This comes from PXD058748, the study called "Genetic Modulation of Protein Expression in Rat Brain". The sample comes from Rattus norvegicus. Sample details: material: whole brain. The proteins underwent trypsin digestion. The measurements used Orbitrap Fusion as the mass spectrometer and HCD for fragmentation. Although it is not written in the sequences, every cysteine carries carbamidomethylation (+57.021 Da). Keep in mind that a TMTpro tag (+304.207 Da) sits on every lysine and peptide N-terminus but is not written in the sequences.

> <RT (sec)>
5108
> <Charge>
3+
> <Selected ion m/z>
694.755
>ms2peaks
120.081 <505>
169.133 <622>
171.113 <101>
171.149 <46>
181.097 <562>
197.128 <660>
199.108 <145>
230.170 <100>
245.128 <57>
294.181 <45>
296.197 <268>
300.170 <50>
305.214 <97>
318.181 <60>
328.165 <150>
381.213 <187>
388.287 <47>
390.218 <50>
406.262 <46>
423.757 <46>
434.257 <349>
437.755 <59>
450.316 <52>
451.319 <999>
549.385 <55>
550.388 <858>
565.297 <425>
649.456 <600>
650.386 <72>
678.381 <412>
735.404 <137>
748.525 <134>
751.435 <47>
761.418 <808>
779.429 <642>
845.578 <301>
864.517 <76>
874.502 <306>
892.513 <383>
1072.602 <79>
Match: EMLTLPTFPVVVK - 99%
PTMs: only the fixed ones
Calculated monoisotopic mass: 2081.2456 Da
Matched intensity: 90%
Cleavages seen: 10 of 12
Protein: Synapsin-2 (Syn2, Q63537)
Location: 258-270
Organism: Rattus norvegicus
Annotation: 451.319 -> y1; 550.388 -> y2; 761.418 -> b4-H2O; 197.128 -> internal PV; 779.429 -> b4; 169.133 -> internal PV-CO; 649.456 -> y3; 181.097 -> internal PT-H2O; 120.081 -> imm. F; 565.297 -> b2; 678.381 -> b3; 892.513 -> b5; 434.257 -> b1; 874.502 -> b5-H2O; 845.578 -> y5; 296.197 -> internal PVV; 199.108 -> internal PT; 748.525 -> y4; 171.113 -> internal PT-CO; 305.214 -> tag ion; 1072.602 -> b7-H2O; 864.517 -> a5; 650.386 -> a3; 245.128 -> internal FP; 751.435 -> a4; 406.262 -> a1